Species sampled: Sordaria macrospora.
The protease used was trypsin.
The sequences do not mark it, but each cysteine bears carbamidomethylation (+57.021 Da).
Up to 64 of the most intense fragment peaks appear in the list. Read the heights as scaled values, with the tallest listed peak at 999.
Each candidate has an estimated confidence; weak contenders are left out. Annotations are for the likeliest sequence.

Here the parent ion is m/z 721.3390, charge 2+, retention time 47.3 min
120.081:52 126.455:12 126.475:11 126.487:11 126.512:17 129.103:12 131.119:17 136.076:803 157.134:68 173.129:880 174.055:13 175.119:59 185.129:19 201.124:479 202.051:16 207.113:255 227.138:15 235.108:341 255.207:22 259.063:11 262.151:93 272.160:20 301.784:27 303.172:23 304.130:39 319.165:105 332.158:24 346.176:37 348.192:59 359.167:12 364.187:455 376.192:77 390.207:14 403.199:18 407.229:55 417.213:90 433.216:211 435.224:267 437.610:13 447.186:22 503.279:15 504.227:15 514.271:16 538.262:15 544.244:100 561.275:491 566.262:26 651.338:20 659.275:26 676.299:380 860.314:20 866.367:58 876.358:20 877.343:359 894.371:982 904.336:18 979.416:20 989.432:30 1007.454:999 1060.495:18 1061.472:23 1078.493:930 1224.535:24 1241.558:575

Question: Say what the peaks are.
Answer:
* 1007.454 = y8
* 894.371 = y7
* 1078.493 = y9
* 173.129 = a2
* 136.076 = imm Y
* 1241.558 = y10
* 561.275 = y5
* 201.124 = b2
* 364.187 = b3
* 676.299 = y6
* 877.343 = y7-NH3
* 235.108 = int(YA)
* 435.224 = b4
* 207.113 = int(YA-CO)
* 433.216 = y4
* 544.244 = y5-NH3
* 262.151 = y2
* 417.213 = b4-H2O
* 376.192 = y3
* 157.134 = int(AI-CO)
* 348.192 = int(IYA)
* 175.119 = y1
* 407.229 = a4
* 346.176 = b3-H2O
* 566.262 = int(YAIW(+31.99))
* 659.275 = y6-NH3
* 1224.535 = y10-NH3
* 332.158 = int(IW(+31.99))
* 1061.472 = y9-NH3
* 447.186 = int(IW(+31.99)D)
* 876.358 = y7-H2O
* 185.129 = int(AI)
* 403.199 = int(AIW(+31.99))
* 504.227 = y8^2
* 359.167 = y3-NH3

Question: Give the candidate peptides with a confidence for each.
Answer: SIYAIW(+31.99)DQGNSR
Assignment confidence: high

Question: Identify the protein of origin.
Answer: Peptidase A1 domain-containing protein (SMACR_07843, A0A8S8ZLD4), residues 428 to 439.

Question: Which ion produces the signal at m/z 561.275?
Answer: At m/z 561.275 the ion is y5, which denotes the last 5 residues (QGNSR), charge 1+.

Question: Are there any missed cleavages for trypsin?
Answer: None were missed.

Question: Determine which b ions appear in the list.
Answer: b2, b3 and b4.